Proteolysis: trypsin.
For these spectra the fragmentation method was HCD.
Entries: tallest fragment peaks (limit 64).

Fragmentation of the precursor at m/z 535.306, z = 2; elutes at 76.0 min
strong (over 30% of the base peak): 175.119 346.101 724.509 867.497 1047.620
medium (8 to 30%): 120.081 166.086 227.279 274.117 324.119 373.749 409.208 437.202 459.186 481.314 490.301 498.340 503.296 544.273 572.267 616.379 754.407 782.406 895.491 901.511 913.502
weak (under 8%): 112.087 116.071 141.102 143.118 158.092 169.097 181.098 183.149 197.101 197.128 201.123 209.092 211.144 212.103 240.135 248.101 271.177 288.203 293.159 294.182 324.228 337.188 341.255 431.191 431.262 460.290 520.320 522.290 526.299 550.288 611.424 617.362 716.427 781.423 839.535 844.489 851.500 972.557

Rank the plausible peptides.
PAANVLETVR (98%)

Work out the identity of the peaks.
{"y1": 175.12, "y5": 617.36, "y6": 716.43, "y8": 901.51, "b2": 169.10, "b3": 240.14, "b9": 895.49, "y1-17": 158.09, "a2": 141.10, "a9": 867.50, "prec-18^2": 526.30, "imm. R-17": 112.09}